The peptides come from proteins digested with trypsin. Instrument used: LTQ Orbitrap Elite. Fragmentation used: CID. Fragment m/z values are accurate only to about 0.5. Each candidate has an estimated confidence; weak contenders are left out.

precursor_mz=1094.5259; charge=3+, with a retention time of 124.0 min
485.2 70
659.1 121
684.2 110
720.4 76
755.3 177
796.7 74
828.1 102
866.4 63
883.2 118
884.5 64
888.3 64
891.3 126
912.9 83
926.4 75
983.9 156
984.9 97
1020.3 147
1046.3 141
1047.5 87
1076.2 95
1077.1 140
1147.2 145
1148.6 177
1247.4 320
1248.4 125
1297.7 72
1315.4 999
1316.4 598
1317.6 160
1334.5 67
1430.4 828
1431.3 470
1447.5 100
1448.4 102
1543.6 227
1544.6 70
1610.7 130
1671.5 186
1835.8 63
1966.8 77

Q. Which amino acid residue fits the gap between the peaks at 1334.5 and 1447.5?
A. The two peaks differ by 113.0; this matches leucine or isoleucine (L/I), residue mass 113.1.

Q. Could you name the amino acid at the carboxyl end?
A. Lysine (K).

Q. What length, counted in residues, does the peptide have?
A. Its length is 30 residues.

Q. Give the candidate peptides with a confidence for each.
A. NFKEGSDIEAGVSLYQIDPATYQATYDSAK (prob. 99%)

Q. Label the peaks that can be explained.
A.
m/z 684.2: y6
m/z 755.3: y7
m/z 796.7: b15-H2O(2+)
m/z 866.4: y8-NH3
m/z 883.2: y8
m/z 891.3: b8
m/z 926.4: b17(2+)
m/z 983.9: b18(2+)
m/z 1020.3: b9
m/z 1046.3: y9
m/z 1047.5: y9 M+1
m/z 1147.2: y10
m/z 1148.6: b11
m/z 1247.4: b12
m/z 1248.4: b12 M+1
m/z 1315.4: y12
m/z 1316.4: y12 M+1
m/z 1334.5: b13
m/z 1430.4: y13
m/z 1431.3: y13 M+1
m/z 1447.5: b14
m/z 1448.4: b14 M+1
m/z 1543.6: y14
m/z 1544.6: y14 M+1
m/z 1610.7: b15
m/z 1671.5: y15
m/z 1966.8: b18